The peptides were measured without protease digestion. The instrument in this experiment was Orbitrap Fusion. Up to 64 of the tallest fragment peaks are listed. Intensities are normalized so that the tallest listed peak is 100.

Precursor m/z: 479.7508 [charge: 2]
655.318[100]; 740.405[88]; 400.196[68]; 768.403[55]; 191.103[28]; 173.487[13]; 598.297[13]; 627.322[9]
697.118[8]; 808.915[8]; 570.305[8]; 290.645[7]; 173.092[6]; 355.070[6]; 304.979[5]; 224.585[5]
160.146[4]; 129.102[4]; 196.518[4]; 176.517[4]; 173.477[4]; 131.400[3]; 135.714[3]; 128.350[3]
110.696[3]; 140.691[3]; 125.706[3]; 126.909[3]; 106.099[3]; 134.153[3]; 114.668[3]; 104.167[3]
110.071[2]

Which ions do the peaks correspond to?
y2 +TA at 191.10 | b3 +RQD at 400.20 | b5 +PT at 598.30 | b6 +G at 655.32 | b7 +L at 768.40 | y2-H2O at 173.09 | b5-H2O^2+ at 290.65 | a5 at 570.31 | a6 at 627.32 | a7 at 740.41

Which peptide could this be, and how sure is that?
1) RQDPTGLTA (confidence 95%)

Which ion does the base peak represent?
The peak at m/z 655.318 comes from b6, that is, the first 6 residues (RQDPTG), charge 1+.

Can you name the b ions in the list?
b3, b5, b6 and b7.

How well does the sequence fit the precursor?
-0.9 ppm, based on a calculated m/z of 479.7513.